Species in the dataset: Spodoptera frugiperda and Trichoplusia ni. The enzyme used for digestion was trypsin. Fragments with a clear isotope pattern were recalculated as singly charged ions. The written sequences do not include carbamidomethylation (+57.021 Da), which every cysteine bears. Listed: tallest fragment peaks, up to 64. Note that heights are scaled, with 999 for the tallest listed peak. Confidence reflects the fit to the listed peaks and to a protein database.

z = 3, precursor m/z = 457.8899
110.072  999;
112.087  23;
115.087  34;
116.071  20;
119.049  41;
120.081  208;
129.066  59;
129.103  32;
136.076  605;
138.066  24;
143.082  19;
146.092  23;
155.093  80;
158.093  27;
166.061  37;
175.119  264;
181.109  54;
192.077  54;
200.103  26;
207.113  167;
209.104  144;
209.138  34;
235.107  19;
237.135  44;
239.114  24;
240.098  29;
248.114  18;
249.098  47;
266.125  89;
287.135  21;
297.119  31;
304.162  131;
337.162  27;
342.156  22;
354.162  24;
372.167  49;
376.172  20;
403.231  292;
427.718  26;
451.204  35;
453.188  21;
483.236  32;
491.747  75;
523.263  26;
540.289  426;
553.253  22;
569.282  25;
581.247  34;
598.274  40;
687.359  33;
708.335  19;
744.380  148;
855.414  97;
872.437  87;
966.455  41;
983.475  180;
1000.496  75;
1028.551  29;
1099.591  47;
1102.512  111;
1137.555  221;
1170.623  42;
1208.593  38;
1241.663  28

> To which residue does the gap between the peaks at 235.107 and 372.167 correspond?
The observed gap, 137.060, agrees with the residue mass of histidine (H), 137.059.

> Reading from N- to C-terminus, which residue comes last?
It is arginine (R).

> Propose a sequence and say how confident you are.
1. YAHQQGFHVER, confident

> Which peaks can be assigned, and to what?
{"y1": 175.119, "y2": 304.162, "y3": 403.231, "y4": 540.289, "y5": 687.359, "y6": 744.380, "y7": 872.437, "y8": 1000.496, "y9": 1137.555, "y9^2+": 569.282, "y10": 1208.593, "b2": 235.107, "b3": 372.167, "y1-NH3": 158.093, "y2-NH3": 287.135, "y4-NH3": 523.263, "y7-NH3": 855.414, "y7-H2O^2+": 427.718, "y8-NH3": 983.475, "y8-H2O^2+": 491.747, "a2": 207.113, "internal-AH-CO": 181.109, "internal-AH": 209.104, "internal-HV-CO": 209.138, "internal-HV": 237.135, "internal-HQ": 266.125, "internal-AHQ": 337.162, "internal-GFH": 342.156, "internal-HQQG": 451.204, "H immonium": 110.072, "R-NH3 immonium": 112.087, "F immonium": 120.081, "Y immonium": 136.076}

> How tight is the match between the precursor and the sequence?
Compared with the calculated m/z (457.8899), the error amounts to -0.1 ppm.

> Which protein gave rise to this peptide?
Isoleucine--tRNA ligase, cytoplasmic (LOC118274277, A0A2H1W1Y2, Spodoptera frugiperda), residues 74 to 84.

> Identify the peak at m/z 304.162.
The peak at m/z 304.162 belongs to y2, i.e. the last 2 residues (ER), charge 1+.